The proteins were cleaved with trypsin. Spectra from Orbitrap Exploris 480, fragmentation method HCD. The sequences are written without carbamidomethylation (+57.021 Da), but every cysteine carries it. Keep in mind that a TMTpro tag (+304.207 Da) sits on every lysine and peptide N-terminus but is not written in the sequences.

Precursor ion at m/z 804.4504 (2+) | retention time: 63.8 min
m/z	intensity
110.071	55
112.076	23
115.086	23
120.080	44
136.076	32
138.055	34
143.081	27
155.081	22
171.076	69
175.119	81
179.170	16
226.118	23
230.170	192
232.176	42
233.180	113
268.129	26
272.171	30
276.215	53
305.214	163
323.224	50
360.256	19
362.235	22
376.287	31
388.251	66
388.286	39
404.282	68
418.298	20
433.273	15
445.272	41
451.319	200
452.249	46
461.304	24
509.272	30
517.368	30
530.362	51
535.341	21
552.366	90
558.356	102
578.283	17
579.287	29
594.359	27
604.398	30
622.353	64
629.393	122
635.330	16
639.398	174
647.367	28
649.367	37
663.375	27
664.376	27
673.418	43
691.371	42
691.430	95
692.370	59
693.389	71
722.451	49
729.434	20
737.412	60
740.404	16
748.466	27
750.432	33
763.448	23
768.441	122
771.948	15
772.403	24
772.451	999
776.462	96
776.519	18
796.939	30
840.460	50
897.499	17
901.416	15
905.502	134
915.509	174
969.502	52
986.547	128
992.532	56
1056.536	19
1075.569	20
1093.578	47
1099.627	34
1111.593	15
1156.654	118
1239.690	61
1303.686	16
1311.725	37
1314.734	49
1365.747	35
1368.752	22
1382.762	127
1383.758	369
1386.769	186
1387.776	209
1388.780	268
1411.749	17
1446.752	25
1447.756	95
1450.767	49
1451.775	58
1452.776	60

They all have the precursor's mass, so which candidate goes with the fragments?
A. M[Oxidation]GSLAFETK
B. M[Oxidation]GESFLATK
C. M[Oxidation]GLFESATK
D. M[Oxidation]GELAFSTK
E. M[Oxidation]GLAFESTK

E = M[Oxidation]GLAFESTK.

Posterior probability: 99%
Identified fragments:
120.080 imm F
305.214 whole tag
445.272 b2-CH4SO
451.319 y1
452.249 b1
509.272 b2
535.341 y2-NH3
552.366 y2
558.356 b3-CH4SO
594.359 a3
622.353 b3
629.393 b4-CH4SO
639.398 y3
693.389 b4
750.432 y4-H2O
768.441 y4
772.451 precursor-CH4SO++
776.462 b5-CH4SO
840.460 b5
897.499 y5-H2O
905.502 b6-CH4SO
915.509 y5
969.502 b6
986.547 y6
992.532 b7-CH4SO
1056.536 b7
1093.578 b8-CH4SO
1099.627 y7
1156.654 y8